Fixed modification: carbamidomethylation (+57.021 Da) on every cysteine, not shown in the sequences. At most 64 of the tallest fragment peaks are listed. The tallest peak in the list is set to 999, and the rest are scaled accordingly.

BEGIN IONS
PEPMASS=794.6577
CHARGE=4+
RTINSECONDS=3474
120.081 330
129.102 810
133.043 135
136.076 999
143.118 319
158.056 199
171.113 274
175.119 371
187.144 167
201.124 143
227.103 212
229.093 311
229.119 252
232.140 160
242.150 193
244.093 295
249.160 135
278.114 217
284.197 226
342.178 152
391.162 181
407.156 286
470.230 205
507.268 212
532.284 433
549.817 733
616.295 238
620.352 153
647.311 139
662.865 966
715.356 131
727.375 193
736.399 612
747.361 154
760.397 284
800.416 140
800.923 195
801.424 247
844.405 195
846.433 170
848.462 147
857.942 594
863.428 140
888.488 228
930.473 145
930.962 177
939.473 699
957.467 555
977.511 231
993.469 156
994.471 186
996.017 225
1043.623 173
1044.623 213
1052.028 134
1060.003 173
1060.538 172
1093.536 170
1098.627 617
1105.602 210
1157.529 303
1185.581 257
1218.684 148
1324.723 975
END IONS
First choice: [+43.0058]-NALKQETEVELYNEFPEPIKLDKNDR (firm)
Elemental formula: C139H219N37O48 | Calculated monoisotopic mass: 3174.5833 Da | Precursor mass error: +5.8 ppm | Intensity explained: 68% | Protein: Ras-related protein Rab-7a (RAB7A, P51149) | Location: 172-197 | Order taken from the database: K4-E6, T7-E8, P16-E17, P18-I19, K23-D25
Peak assignments:
120.08	imm F
136.08	imm Y
158.06	b(1)
175.12	y(1)
201.12	internal EV-CO
227.10	internal PE
229.09	b(2)
229.12	internal EV
244.09	internal NE
278.11	internal YN
342.18	b(3)
391.16	internal NEF
407.16	internal YNE
470.23	b(8)-H2O^2+
532.28	y(4)
549.82	y(9)^2+
647.31	y(5)
662.87	y(11)^2+
727.38	b(6)
736.40	y(12)^2+
760.40	y(6)
800.92	y(13)^2+
801.42	y(13)^2+ 13C
857.94	y(14)^2+
888.49	y(7)
930.47	y(15)-H2O^2+
930.96	y(15)-NH3^2+
939.47	y(15)^2+
957.47	b(8)
996.02	y(16)^2+
1052.03	y(17)-NH3^2+
1060.54	y(17)^2+
1098.63	y(9)
1185.58	b(10)
1324.72	y(11)

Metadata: Organism of origin: Homo sapiens. The sample: clinical group: histologically normal; time: adult; material: natural killer cells; extract: basic reversed-phase peptide fractionation; method: basic reversed-phase fractionation, LTQ Orbitrap Elite; fraction: 14. enzyme=trypsin. Peptides were fragmented with HCD.